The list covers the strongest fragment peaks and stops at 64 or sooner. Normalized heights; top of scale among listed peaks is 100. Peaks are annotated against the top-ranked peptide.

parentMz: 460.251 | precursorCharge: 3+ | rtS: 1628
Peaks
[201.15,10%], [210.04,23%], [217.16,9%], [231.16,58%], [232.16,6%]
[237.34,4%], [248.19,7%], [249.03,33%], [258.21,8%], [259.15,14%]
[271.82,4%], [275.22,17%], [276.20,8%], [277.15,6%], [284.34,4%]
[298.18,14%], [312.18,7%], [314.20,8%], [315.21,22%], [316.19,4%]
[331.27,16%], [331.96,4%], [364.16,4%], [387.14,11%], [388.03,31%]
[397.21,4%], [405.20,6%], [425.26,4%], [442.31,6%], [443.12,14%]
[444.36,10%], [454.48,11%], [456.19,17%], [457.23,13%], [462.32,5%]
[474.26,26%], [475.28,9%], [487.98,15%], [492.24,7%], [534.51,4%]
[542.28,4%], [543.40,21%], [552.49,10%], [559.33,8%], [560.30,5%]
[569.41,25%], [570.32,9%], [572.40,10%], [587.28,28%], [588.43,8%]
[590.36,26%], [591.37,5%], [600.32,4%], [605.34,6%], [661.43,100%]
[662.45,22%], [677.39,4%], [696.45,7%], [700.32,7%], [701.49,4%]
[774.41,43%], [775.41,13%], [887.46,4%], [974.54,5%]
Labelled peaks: 231.16: y3²⁺; 248.19: a2; 258.21: y2-NH3 or b2-H2O; 259.15: b2-NH3 or y6³⁺; 275.22: y2; 331.27: y5²⁺; 387.14: b3-H2O; 388.03: y6²⁺; 405.20: b3; 454.48: prec-H2O³⁺; 474.26: b4-H2O; 475.28: b4-H2O iso1; 487.98: y8²⁺; 492.24: b4; 552.49: y9²⁺; 572.40: y4-H2O; 587.28: b5-H2O; 588.43: b5-H2O iso1; 590.36: y4; 591.37: y4 iso1; 605.34: b5; 661.43: y5; 662.45: y5 iso1; 774.41: y6; 775.41: y6 iso1; 887.46: y7; 974.54: y8
Putative peptide: QFESIIAEWKK
Probability: 99%
Alternatives: none found
Modifications: none; Chemical formula: C65H99N15O18; Calculated mass: 1377.7293 Da; Bond coverage: 8 of 10; Protein: Myosin-3 (myo-3, P12844); Species: Caenorhabditis elegans; Observed mass: 1377.731 Da; Residues the ladder does not order: Q1-F2

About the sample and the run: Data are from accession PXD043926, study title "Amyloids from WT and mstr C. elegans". Material from Caenorhabditis elegans was analysed. Sample conditions: strain: N2; genotype: wild type; material: whole worms; time: young adult; extract: amyloid enrichment (water-recovered, NaCl-precipitated insoluble fraction). The protease here was trypsin. The mass spectrometer used was Orbitrap Fusion Lumos, with HCD as the fragmentation method. MS2 resolution: low (0.5 m/z tolerance).